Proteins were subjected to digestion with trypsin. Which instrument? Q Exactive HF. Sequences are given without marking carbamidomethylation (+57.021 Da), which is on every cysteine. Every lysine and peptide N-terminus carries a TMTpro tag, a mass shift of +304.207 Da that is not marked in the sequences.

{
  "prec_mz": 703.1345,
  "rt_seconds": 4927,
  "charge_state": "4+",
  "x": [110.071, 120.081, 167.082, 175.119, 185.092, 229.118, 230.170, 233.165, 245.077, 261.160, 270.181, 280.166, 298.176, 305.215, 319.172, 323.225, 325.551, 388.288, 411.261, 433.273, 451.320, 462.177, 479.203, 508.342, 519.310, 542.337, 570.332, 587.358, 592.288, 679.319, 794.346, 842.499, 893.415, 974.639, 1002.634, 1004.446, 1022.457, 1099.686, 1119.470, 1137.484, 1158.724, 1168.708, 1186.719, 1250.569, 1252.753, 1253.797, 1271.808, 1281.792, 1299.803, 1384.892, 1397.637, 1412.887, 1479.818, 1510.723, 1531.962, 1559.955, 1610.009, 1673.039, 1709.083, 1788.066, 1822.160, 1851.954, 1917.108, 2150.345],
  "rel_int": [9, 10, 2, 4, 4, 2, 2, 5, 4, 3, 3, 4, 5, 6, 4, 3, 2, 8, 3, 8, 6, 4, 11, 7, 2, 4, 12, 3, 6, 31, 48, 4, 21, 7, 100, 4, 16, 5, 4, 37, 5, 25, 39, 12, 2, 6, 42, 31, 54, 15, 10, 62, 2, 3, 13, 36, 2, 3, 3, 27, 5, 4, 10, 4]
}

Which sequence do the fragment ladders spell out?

A precursor at m/z 703.1345 with charge 4+ means a neutral mass of 2808.509 Da.

Starting from water plus a proton (19.018), the y series reads from the C-terminus:
y1 175.119: +156.101 = R
y3 319.172: +144.053 = tentatively G + S, order unknown
y4 479.203: +160.031 = C(+57.02)
y5 592.288: +113.085 = L/I
y6 679.319: +87.031 = S
y7 794.346: +115.027 = D
y8 893.415: +99.069 = V
y9 1022.457: +129.042 = E
y10 1137.484: +115.027 = D
y11 1250.569: +113.085 = L/I
y12 1397.637: +147.068 = F
y13 1510.723: +113.086 = L/I
MH+ exceeds the last y ion by 1298.79, corresponding to a gap of unknown composition

b series, N-terminal end first, starting from the mass of a proton (1.007):
b1 433.273: +432.266 = Q with the terminal +304.21
b2 570.332: +137.059 = H
b3 1002.634: +432.302 = K(+304.21)
b4 1099.686: +97.052 = P
b5 1186.719: +87.033 = S
b6 1299.803: +113.084 = L/I
b7 1412.887: +113.084 = L/I
b8 1559.955: +147.068 = F
b9 1673.039: +113.084 = L/I
b10 1788.066: +115.027 = D
b11 1917.108: +129.042 = E

Reading, N- to C-terminus: QHKPSLLFLDEVDSLC[gap 144.053]R (unresolved stretches are given as masses). Any L could be I.

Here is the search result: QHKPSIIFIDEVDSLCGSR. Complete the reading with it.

144.053: GS, 144.053 by calculation
The peptide's calculated mass is 2808.509 Da.

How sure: 99%
Peak labels: 110.071 -> immonium H | 120.081 -> immonium F | 167.082 -> internal-PS-H2O | 175.119 -> y1 | 185.092 -> internal-PS | 229.118 -> internal-ID | 233.165 -> internal-IF-CO | 245.077 -> internal-DE | 261.160 -> internal-IF | 280.166 -> internal-PSI-H2O | 298.176 -> internal-PSI | 305.215 -> cleaved tag | 319.172 -> y3 | 411.261 -> internal-PSII | 433.273 -> b1 | 462.177 -> y4-NH3 | 479.203 -> y4 | 542.337 -> a2 | 570.332 -> b2 | 592.288 -> y5 | 679.319 -> y6 | 794.346 -> y7 | 893.415 -> y8 | 974.639 -> a3 | 1002.634 -> b3 | 1004.446 -> y9-H2O | 1022.457 -> y9 | 1099.686 -> b4 | 1119.470 -> y10-H2O | 1137.484 -> y10 | 1158.724 -> a5 | 1168.708 -> b5-H2O | 1186.719 -> b5 | 1250.569 -> y11 | 1271.808 -> a6 | 1281.792 -> b6-H2O | 1299.803 -> b6 | 1384.892 -> a7 | 1397.637 -> y12 | 1412.887 -> b7 | 1510.723 -> y13 | 1531.962 -> a8 | 1559.955 -> b8 | 1673.039 -> b9 | 1788.066 -> b10 | 1917.108 -> b11